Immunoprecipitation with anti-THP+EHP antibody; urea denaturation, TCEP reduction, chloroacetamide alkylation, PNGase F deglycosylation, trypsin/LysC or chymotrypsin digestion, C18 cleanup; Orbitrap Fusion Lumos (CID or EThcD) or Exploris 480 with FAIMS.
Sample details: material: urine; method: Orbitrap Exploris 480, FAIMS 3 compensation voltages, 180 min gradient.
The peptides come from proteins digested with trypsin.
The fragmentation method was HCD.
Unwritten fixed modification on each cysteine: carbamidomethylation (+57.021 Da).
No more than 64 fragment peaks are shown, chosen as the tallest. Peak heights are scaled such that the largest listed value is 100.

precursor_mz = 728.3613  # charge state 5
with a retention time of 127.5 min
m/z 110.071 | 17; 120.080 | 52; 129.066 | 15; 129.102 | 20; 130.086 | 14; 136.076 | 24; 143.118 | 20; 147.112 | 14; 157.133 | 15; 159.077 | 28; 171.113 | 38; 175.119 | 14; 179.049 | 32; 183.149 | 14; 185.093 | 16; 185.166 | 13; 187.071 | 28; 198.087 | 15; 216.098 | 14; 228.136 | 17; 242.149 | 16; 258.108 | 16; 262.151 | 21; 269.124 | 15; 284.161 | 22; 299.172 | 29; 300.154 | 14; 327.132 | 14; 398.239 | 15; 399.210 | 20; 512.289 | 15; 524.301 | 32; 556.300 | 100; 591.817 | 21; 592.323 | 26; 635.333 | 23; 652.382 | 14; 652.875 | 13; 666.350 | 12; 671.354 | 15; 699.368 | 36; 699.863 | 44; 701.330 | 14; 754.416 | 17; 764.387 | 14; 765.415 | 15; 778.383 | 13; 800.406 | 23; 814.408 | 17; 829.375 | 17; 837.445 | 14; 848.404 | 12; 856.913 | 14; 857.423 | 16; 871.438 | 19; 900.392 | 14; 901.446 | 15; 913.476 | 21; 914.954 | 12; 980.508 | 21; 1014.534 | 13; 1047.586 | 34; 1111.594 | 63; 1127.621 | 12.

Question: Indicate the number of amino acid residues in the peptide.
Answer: 35 residues in total.

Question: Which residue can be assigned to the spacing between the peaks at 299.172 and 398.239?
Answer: The peaks are 99.067 apart, matching valine (V) with residue mass 99.068.

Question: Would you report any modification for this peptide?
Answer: Yes, the peptide carries oxidation on M29.

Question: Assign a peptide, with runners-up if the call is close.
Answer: VAAGVLCELAQDKEAADAIDAEGASAPLM(ox)ELLHSR
Reliability: 99%

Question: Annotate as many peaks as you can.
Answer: 175.119 = y1 | 262.151 = y2 | 399.210 = y3 | 512.289 = y4 | 754.416 = y6 | 901.446 = y7 | 1014.534 = y8 | 1111.594 = y9 | 556.300 = y9^2 | 591.817 = y10^2 | 635.333 = y11^2 | 699.368 = y13^2 | 856.913 = y16^2 | 171.113 = b2 | 242.149 = b3 | 299.172 = b4 | 398.239 = b5 | 671.354 = b7 | 800.406 = b8 | 913.476 = b9 | 778.383 = b15^2 | 871.438 = b17^2 | 1047.586 = y9-CH4SO | 524.301 = y9-CH4SO^2 | 848.404 = y16-NH3^2 | 143.118 = a2 | 129.066 = int AG | 159.077 = int AS | 187.071 = int AD | 198.087 = int GAS-H2O | 216.098 = int GAS | 228.136 = int AGV | 258.108 = int AAD | 300.154 = int DAI | 110.071 = H immonium | 592.323 = y10^2 13C | 699.863 = y13^2 13C | 857.423 = y16^2 13C

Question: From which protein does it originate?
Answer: Junction plakoglobin (JUP, P14923), residues 603 to 637.

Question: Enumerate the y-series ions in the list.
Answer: y1, y2, y3, y4, y6, y7, y8, y9, y10, y11, y13 and y16.